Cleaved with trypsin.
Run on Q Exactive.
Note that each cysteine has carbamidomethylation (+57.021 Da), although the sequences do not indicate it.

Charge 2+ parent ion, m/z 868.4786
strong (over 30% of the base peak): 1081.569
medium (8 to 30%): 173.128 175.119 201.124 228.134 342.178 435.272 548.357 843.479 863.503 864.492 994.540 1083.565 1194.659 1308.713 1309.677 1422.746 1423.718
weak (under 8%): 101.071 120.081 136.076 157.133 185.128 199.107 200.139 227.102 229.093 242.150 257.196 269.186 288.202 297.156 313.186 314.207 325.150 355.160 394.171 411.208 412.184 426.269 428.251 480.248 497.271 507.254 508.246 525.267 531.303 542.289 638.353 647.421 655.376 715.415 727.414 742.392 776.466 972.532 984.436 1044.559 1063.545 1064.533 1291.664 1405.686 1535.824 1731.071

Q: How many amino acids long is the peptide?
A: Its length is 15 residues.

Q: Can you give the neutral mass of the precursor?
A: 1734.943 Da, the result of (m/z minus 1.00728) times 2.

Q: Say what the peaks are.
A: 120.081 (Imm-F), 173.128 (a2+), 175.119 (y1+), 200.139 (IN-CO internal), 201.124 (b2+), 228.134 (IN internal), 229.093 (NN internal), 288.202 (y2+), 314.207 (b3+), 342.178 (INN internal), 428.251 (b4+), 435.272 (y3+), 525.267 (b5-NH3+), 542.289 (b5+), 548.357 (y4+), 638.353 (b6-NH3+), 647.421 (y5+), 655.376 (b6+), 776.466 (y6+), 863.503 (y7+), 994.540 (y8+), 1064.533 (y9-NH3+), 1081.569 (y9+), 1194.659 (y10+), 1291.664 (y11-NH3+), 1308.713 (y11+), 1422.746 (y12+), 1535.824 (y13+)

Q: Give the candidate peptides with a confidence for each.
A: SIINNLSMSEVIFLR, 0.90

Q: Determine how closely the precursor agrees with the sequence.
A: Expected m/z 868.4742; deviation +5.1 ppm.

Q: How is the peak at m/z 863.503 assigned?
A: At m/z 863.503 the ion is y7+, which denotes the last 7 residues (SEVIFLR), charge 1+.